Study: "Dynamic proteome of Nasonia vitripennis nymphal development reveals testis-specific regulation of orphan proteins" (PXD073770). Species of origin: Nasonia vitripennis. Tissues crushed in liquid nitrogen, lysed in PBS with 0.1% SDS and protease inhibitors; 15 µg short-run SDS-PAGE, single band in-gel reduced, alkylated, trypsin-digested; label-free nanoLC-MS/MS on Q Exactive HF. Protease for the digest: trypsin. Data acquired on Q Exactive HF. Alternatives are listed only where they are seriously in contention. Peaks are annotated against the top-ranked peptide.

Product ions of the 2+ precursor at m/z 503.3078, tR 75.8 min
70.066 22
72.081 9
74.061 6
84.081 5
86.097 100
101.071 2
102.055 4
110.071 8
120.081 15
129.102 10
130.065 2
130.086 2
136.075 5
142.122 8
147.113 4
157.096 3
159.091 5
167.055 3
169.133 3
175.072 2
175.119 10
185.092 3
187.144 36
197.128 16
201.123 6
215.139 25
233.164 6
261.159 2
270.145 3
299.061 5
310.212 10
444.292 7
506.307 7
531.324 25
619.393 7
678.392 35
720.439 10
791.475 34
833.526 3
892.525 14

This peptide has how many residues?
Peptide length = 9 residues.

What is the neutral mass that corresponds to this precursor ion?
Multiplying (m/z − 1.00728) by 2 gives a neutral mass of 1004.601 Da.

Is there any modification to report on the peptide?
None to report.

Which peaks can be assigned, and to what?
175.119 (y1) | 444.292 (y4) | 531.324 (y5) | 678.392 (y6) | 791.475 (y7) | 892.525 (y8) | 215.139 (b2) | 197.128 (b2-H2O) | 310.212 (b3-H2O) | 187.144 (a2) | 233.164 (int(LF-CO)) | 261.159 (int(LF)) | 72.081 (immonium V) | 74.061 (immonium T) | 86.097 (immonium L/I) | 120.081 (immonium F)

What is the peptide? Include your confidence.
1) ITLFSGLVR (near certain)
Probably mixed in: SSLTLALFR [z=2] - 175.072 (b2) | 506.307 (y4) | 619.393 (y5) | 720.439 (y6) | 833.526 (y7)